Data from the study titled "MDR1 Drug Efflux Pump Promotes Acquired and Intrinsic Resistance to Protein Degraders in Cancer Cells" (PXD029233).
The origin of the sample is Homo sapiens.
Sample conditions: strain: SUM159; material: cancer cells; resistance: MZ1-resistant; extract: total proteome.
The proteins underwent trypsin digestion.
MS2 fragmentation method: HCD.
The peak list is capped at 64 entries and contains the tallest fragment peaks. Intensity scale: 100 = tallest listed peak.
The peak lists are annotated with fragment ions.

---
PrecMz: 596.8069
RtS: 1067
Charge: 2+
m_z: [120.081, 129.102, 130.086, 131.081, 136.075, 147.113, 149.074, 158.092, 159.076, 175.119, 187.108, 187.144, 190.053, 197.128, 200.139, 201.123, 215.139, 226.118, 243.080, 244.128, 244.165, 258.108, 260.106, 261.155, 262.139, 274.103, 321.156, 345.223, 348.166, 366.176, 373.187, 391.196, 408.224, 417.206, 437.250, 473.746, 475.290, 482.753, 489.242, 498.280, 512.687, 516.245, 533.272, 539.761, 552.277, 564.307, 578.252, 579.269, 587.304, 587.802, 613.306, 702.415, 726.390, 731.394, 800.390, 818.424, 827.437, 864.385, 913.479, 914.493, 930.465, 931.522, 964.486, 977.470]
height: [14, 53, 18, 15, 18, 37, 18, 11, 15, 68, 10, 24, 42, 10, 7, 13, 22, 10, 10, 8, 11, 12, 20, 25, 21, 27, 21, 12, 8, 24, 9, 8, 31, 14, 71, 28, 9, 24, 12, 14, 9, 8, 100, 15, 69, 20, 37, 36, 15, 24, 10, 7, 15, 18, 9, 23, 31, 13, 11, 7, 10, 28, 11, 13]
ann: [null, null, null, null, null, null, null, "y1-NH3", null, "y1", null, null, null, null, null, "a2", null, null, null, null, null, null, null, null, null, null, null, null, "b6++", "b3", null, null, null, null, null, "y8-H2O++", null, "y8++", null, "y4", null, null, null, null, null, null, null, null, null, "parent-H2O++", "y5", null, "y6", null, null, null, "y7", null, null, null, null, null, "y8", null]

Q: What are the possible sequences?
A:
- DLHTLDSHVR [95%]